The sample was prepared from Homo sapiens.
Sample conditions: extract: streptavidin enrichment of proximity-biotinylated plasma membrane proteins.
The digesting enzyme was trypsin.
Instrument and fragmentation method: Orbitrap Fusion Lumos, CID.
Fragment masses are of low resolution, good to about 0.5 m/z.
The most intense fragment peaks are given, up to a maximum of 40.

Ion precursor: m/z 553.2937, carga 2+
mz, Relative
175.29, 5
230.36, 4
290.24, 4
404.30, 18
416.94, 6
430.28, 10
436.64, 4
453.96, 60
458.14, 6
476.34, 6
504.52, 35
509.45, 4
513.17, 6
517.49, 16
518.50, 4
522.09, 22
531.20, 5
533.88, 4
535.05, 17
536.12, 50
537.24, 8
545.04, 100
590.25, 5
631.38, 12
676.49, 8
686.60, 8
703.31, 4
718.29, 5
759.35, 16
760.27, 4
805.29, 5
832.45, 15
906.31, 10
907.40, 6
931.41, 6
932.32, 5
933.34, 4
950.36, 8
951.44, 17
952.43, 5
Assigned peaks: {"517.49": "b3+", "832.45": "b6+", "430.28": "b2+", "676.49": "y6+", "931.41": "b7+", "805.29": "y7+", "175.29": "y1+", "718.29": "b5+", "518.50": "b3+ isotope"}
Best hit: [TMT6plex]-AESSNNVR
P(correct): 0.99
Modified residues: a TMT 6/10/11-plex tag on the N-terminus
Molecular formula: C41[13C]4H77N14[15N]O17
Calculated mass: 1104.5726 Da
Error: +0.2 ppm
Matched intensity: 14%
Cleavages seen: 6 of 7
Organism: Homo sapiens
Neutral mass: 1104.573 Da